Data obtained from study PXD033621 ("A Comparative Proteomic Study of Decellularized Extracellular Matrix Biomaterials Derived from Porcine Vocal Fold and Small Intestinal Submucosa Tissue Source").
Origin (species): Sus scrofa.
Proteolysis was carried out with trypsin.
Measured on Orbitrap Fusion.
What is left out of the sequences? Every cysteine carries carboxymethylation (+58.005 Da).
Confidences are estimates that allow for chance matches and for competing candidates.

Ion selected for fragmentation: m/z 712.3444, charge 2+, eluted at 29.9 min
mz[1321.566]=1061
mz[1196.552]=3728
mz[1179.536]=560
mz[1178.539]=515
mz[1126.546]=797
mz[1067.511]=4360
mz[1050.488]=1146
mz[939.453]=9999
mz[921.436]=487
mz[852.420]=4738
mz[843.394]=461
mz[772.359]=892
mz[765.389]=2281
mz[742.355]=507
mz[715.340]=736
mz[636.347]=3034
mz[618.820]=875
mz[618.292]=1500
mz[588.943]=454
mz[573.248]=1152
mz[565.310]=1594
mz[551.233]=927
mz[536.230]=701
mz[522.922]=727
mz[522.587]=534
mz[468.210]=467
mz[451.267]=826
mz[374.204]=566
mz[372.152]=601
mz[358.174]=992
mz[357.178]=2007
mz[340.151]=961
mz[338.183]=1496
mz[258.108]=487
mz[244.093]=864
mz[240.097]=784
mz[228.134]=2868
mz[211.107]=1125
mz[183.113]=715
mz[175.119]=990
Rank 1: LNEQSSEANLYR (almost certain, 99%)
PTMs: none | Error: +0.2 ppm | Intensity explained: 77% | Neutral mass: 1422.674 Da | Residues the ladder does not order: L1-N2
What each peak is:
* 175.119 = y1
* 338.183 = y2
* 451.267 = y3
* 565.310 = y4
* 636.347 = y5
* 765.389 = y6
* 852.420 = y7
* 939.453 = y8
* 1067.511 = y9
* 1196.552 = y10
* 228.134 = b2
* 357.178 = b3
* 921.436 = y8-H2O
* 1050.488 = y9-NH3
* 1178.539 = y10-H2O
* 1179.536 = y10-NH3
* 211.107 = b2-NH3
* 340.151 = b3-NH3
* 468.210 = b4-NH3
* 240.097 = internal-EQ-H2O
* 244.093 = internal-NE
* 258.108 = internal-EQ
* 372.152 = internal-NEQ